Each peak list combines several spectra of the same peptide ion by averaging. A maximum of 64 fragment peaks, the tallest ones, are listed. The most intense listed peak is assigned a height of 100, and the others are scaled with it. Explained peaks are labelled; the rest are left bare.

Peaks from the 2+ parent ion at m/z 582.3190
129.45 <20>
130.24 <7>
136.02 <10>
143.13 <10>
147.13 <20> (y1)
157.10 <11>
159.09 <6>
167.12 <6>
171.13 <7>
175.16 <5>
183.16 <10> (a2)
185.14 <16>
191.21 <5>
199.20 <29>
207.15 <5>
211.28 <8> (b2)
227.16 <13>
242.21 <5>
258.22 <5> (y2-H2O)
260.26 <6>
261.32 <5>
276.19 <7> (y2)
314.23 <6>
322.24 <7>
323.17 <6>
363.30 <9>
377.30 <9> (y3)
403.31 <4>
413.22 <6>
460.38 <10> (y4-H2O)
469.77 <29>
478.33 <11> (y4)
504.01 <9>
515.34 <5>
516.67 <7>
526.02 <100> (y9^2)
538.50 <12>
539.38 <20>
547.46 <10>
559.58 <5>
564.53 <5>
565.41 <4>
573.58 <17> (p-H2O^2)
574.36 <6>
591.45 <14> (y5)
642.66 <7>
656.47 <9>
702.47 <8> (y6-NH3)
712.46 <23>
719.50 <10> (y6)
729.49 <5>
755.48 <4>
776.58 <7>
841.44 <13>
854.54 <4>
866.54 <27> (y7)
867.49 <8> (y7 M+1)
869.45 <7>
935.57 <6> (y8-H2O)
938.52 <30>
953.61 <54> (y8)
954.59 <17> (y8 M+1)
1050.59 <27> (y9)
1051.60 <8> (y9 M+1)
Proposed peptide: IPSFQLTTEK
Confidence: 99%
Lower-ranked matches: nothing close
PTMs: none; Molecular formula: C53H86N12O17; Theoretical neutral mass: 1162.6234 Da; Intensity explained: 47%; Cleavages seen: 9 of 9; Residues the ladder does not order: none

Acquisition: The sample material stems from Zea mays. Fragmentation type: HCD. Low-resolution MS/MS; allow 0.5 m/z on fragment masses.